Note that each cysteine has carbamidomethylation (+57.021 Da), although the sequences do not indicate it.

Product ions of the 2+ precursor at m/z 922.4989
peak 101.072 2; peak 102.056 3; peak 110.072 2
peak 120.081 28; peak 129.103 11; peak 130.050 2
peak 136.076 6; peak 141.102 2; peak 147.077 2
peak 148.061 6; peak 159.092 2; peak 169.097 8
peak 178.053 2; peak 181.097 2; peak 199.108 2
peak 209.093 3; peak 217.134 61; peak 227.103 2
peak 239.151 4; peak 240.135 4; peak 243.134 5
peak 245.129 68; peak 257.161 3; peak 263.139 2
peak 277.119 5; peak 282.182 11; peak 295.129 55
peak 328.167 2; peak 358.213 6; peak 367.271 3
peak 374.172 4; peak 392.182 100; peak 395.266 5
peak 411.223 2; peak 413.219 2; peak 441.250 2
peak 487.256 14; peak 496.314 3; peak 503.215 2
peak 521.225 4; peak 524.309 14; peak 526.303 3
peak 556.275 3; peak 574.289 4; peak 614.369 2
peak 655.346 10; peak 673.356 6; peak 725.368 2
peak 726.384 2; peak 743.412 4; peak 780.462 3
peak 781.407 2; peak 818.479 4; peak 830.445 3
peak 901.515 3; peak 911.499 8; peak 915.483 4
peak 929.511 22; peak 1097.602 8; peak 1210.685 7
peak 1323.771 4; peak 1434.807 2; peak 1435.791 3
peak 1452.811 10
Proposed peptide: KQPFLESVPALLEPFE, almost certain
Modified residues: none
Calculated mass: 1842.9768 Da
Matched intensity: 88%
Bond coverage: 11 of 15
Measured neutral mass: 1842.983 Da
Order taken from the database: K1-Q2, P3-L5, P9-A10
Peaks accounted for:
101.072 Imm-Q
102.056 Imm-E
120.081 Imm-F
130.050 y1-H2O
141.102 PA-CO internal
148.061 y1
169.097 PA internal
199.108 EP-CO internal
209.093 EP-H2O internal
217.134 PF-CO internal
227.103 EP internal
239.151 b2-H2O
240.135 b2-NH3
243.134 LE internal
245.129 PF internal
257.161 b2
277.119 y2-H2O
282.182 PAL internal
295.129 y2
358.213 PFL internal
374.172 y3-H2O
392.182 y3
395.266 PALL internal
487.256 PFLE internal
503.215 y4-H2O
521.225 y4
524.309 PALLE internal
574.289 PFLES internal
614.369 b5
673.356 PFLESV internal
726.384 b6-NH3
743.412 b6
830.445 b7
901.515 a8
911.499 b8-H2O
915.483 y8
929.511 b8
1097.602 b10
1210.685 b11
1323.771 b12
1434.807 b13-H2O
1435.791 b13-NH3
1452.811 b13

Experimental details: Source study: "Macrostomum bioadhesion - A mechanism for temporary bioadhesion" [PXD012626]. The sample is from Macrostomum lignano. The sample was digested using Lys-N. The instrument was Q Exactive, and the fragmentation method was HCD.